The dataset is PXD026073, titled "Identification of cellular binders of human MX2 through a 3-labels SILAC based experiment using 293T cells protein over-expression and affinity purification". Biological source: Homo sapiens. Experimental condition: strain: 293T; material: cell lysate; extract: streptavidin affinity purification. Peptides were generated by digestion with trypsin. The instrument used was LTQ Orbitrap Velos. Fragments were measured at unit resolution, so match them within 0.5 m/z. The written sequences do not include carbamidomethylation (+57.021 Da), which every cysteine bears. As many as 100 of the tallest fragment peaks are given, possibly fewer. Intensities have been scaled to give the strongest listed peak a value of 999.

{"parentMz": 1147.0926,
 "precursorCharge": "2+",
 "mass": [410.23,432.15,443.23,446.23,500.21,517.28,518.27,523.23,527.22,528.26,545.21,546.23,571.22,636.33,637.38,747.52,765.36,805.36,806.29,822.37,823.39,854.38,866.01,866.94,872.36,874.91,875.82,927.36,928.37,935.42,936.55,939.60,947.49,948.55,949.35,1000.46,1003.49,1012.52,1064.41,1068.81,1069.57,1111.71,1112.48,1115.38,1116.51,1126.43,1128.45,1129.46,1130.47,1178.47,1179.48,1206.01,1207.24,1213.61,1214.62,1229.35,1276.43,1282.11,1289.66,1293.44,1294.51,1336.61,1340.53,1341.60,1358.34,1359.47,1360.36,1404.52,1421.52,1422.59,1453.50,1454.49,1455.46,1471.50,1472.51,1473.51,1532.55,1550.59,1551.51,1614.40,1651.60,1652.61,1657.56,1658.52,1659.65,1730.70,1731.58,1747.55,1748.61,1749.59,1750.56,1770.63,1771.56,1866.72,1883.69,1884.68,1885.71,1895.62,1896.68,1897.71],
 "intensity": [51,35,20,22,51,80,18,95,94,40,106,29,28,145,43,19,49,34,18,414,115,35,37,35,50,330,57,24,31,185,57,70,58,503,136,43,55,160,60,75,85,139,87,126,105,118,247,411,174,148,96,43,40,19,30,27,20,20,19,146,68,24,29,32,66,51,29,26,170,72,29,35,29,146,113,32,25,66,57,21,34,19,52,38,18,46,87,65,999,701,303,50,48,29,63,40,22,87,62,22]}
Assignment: VGIGAFPTEQDNEIGELLQTR(+6) (99%)
Modifications: a heavy SILAC label on R21
Formula: C93[13C]6H159N27O35
Mass error: +0.6 ppm
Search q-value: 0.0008
Protein match: Adenylosuccinate synthetase isozyme 2 (ADSS2, P30520)
Protein positions: 304-324
Taxon: Homo sapiens
Order not fixed by the main ion series: V1-I3, G4-A5, Q19-R21
Labelled peaks: y3 410.23 | a6 517.28 | y4 523.23 | b6-H2O 527.22 | b6-H2O iso1 528.26 | b6 545.21 | b6 iso1 546.23 | y5 636.33 | y5 iso1 637.38 | y6 765.36 | y7-NH3 805.36 | y7-NH3 iso1 806.29 | y7 822.37 | y7 iso1 823.39 | b9-H2O 854.38 | b9 872.36 | y15++ 874.91 | y8 935.42 | y8 iso1 936.55 | y16++ 948.55 | b10 1000.46 | y18++ 1012.52 | y9 1064.41 | b11 1115.38 | b11 iso1 1116.51 | y10 1178.47 | y10 iso1 1179.48 | b12 1229.35 | y11 1293.44 | y11 iso1 1294.51 | b13-H2O 1340.53 | b13 1358.34 | b13 iso1 1359.47 | y12-NH3 1404.52 | y12 1421.52 | y12 iso1 1422.59 | b14-H2O 1453.50 | b14-NH3 1454.49 | b14-NH3 iso1 1455.46 | b14 1471.50 | b14 iso1 1472.51 | y13-H2O 1532.55 | y13 1550.59 | y13 iso1 1551.51 | y14 1651.60 | y14 iso1 1652.61 | b16 1657.56 | b16 iso1 1658.52 | y15-H2O 1730.70 | y15-NH3 1731.58 | y15 1748.61 | y15 iso1 1749.59 | b17 1770.63 | b17 iso1 1771.56 | b18-NH3 1866.72 | b18 1883.69 | b18 iso1 1884.68 | y16 1895.62 | y16 iso1 1896.68